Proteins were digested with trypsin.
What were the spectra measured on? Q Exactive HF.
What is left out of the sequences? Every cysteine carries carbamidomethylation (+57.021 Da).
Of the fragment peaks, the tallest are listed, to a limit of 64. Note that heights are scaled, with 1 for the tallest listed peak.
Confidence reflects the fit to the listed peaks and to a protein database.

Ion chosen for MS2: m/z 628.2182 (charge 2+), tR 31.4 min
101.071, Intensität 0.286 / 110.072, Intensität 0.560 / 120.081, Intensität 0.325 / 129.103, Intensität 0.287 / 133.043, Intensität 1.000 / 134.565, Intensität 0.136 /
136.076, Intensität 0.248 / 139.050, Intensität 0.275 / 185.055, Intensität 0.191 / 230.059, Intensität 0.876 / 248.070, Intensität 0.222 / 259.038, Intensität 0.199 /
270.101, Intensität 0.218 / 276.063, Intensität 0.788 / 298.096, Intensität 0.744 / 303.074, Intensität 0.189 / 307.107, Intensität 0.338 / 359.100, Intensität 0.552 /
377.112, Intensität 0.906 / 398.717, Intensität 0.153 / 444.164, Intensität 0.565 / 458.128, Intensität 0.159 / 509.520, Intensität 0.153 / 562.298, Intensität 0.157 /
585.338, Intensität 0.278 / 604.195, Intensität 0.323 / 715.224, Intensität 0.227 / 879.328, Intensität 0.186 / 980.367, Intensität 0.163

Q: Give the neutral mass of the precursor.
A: Result 1254.422 Da; calc: (m/z − 1.00728) × 2.

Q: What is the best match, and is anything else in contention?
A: CDTFQCHCGA [confident]

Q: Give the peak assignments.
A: a1 133.043; b3 377.112; b2 276.063; internal CH 298.096; y4 444.164; Imm-H 110.072; b3-18 359.100; y3 307.107; Imm-F 120.081; y5 604.195; Imm-Q 101.071; y6-17 715.224; a2 248.070; internal CH-28 270.101; y7 879.328; y8 980.367; internal CHC 458.128

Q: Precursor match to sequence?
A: The m/z calculates to 628.2181, so the error is +0.2 ppm.

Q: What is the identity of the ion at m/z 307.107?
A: Assignment for m/z 307.107: y3, i.e. the last 3 residues (CGA), charge 1+.

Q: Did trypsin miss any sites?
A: Missed sites: 0.

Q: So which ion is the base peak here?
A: m/z: 133.043 | Ion: a1 | Description: the first residue (C), charge 1+, minus CO